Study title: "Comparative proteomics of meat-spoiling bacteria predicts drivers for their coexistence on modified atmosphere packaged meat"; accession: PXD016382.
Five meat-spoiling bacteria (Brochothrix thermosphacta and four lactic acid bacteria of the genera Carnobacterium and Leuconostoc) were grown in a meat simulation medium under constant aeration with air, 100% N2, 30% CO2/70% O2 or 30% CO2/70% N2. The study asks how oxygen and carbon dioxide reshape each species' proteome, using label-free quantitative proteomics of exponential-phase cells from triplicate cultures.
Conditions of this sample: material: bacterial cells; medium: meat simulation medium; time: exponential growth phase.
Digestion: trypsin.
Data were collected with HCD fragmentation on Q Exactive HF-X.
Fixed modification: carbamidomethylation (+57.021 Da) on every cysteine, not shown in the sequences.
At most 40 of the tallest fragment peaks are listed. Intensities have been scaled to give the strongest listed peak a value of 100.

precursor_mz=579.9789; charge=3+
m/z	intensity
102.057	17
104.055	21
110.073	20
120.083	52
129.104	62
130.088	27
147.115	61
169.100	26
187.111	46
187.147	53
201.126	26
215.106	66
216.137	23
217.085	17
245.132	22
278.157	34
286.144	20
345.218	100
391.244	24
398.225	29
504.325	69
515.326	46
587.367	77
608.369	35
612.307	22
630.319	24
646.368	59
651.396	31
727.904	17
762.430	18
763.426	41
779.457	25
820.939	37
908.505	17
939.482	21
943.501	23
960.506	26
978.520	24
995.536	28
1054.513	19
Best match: SKTPSELSEQFPFIK
Estimated confidence: very likely
Theoretical neutral mass: 1736.8985 Da | Precursor mass error: +9.4 ppm | Share of listed intensity explained: 35% | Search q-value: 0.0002 | Source protein: DNA polymerase I (polA, A0A1D2LXK9) | Location: 79-93 | Protein's organism: Brochothrix thermosphacta
Ions assigned: {"102.057": "E immonium", "120.083": "F immonium", "129.104": "y1-H2O", "130.088": "y1-NH3", "147.115": "y1", "216.137": "b2", "286.144": "internal TPS", "504.325": "y4", "612.307": "b6-H2O", "630.319": "b6", "651.396": "y5", "762.430": "y6-NH3", "779.457": "y6", "908.505": "y7", "995.536": "y8"}
Another precursor seems to contribute: IFHPIPEGSIMGIPTK (3+, m/z 579.66): y3 345.218, b3 398.225, y5 515.326, b5 608.369, y6 646.368, b9 978.520